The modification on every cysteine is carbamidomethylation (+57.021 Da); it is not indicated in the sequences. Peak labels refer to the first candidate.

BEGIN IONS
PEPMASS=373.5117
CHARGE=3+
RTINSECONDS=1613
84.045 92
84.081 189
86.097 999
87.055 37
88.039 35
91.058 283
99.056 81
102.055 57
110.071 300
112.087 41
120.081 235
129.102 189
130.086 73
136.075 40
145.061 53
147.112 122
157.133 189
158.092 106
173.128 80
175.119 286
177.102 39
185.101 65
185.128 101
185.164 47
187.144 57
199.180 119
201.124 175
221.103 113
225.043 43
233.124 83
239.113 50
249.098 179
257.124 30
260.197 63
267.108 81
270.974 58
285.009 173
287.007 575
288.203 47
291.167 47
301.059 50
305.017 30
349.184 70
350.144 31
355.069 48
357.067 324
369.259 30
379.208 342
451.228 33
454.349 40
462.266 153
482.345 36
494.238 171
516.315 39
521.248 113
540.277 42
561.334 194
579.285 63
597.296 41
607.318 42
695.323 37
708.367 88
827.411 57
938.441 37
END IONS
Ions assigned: {"imm(E-H2O)": 84.05, "imm(L/I)": 86.10, "imm(D)": 88.04, "imm(E)": 102.06, "imm(H)": 110.07, "imm(R-NH3)": 112.09, "imm(F)": 120.08, "b2+": 145.06, "y1-NH3+": 158.09, "y1+": 175.12, "y3+": 379.21, "y4+": 494.24, "y5+": 607.32, "y6+": 708.37, "y7-H2O+": 827.41}
Candidate: GSEHTIDGFR
Reliability: 99%
PTMs: none; Formula: C47H71N15O17; Mass error: -1.8 ppm; Share of listed intensity explained: 37%; Cleavages seen: 6 of 9; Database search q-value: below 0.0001; Order taken from the database: G1-S2, E3-H4, G8-F9

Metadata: Sample species: Schistosoma mansoni. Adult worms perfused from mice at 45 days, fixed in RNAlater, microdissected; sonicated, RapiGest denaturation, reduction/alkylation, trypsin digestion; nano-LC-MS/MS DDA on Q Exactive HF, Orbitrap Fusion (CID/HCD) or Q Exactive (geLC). Sample conditions: material: male head; time: adult, 45 days after mouse infection; sex: male. The peptides result from digestion with trypsin.